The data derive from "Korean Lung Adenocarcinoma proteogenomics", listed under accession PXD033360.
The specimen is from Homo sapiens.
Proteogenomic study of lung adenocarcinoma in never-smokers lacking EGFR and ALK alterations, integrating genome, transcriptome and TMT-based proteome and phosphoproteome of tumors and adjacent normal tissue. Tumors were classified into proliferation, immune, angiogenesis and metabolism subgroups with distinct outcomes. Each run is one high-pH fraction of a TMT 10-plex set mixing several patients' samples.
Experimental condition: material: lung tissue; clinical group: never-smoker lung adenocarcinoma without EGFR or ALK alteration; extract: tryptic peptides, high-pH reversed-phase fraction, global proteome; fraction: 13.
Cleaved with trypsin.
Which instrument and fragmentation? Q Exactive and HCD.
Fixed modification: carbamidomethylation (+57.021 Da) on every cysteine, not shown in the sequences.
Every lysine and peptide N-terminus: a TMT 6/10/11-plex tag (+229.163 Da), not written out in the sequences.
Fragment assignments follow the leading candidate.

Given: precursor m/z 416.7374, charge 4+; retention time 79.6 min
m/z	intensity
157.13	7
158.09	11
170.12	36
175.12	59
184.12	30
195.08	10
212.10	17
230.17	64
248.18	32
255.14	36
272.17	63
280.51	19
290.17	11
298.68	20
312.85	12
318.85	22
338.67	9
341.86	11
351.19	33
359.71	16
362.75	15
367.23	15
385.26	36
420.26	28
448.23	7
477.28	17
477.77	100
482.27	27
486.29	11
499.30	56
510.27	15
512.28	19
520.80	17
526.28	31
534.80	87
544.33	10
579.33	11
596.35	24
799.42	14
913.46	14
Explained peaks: 175.12 (y1 +R), 272.17 (y2 +P), 385.26 (y3 +L), 499.30 (y4 +N), 596.35 (y5 +P), 298.68 (y5(2+)), 367.23 (b1 +H), 184.12 (b1(2+)), 362.75 (b2(2+) +K), 420.26 (b3(2+) +D), 280.51 (b3(3+)), 477.77 (b4(2+) +D), 318.85 (b4(3+)), 534.80 (b5(2+) +N), 158.09 (y1-17), 255.14 (y2-17), 482.27 (y4-17), 579.33 (y5-17), 290.17 (y5-17(2+)), 526.28 (b5-17(2+)), 212.10 (int. NP), 230.17 (tag ion)
Ranking:
1. HKDDNPNLPR: near certain
Chemical formula: C66[13C]8H120N20[15N]2O21
Intensity explained: 73%
Bonds covered: 9 of 9
From protein: Albumin (ALB, P02768)
Position in protein: 129-138
Taxon: Homo sapiens